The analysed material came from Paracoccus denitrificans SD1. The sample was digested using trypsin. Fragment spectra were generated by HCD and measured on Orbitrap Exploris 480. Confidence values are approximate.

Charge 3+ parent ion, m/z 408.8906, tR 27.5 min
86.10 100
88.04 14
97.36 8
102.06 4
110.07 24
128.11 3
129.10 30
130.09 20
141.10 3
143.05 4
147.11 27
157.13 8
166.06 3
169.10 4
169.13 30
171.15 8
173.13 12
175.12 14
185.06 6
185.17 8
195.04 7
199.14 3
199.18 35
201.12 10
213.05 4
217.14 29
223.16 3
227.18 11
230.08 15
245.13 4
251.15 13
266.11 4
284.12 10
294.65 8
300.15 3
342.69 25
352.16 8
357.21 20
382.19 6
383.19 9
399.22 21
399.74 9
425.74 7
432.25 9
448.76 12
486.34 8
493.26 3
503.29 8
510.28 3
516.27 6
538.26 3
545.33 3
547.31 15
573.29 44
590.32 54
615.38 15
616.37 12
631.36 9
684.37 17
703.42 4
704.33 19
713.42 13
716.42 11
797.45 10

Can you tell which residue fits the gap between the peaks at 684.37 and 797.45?
A gap of 113.08 fits leucine or isoleucine (L/I), residue mass 113.08.

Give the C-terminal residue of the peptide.
Residue: lysine (K).

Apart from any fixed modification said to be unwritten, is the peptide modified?
No modifications to list.

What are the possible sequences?
DNVVIHEGTLK (very strong)

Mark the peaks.
- 86.10: immonium L/I
- 129.10: y1-H2O
- 147.11: y1
- 342.69: y6++
- 110.07: immonium H
- 399.22: y7++
- 130.09: y1-NH3
- 684.37: y6
- 547.31: y5
- 230.08: b2
- 88.04: a1
- 448.76: y8++
- 201.12: y4-NH3++
- 797.45: y7
- 213.05: b2-NH3
- 102.06: immonium E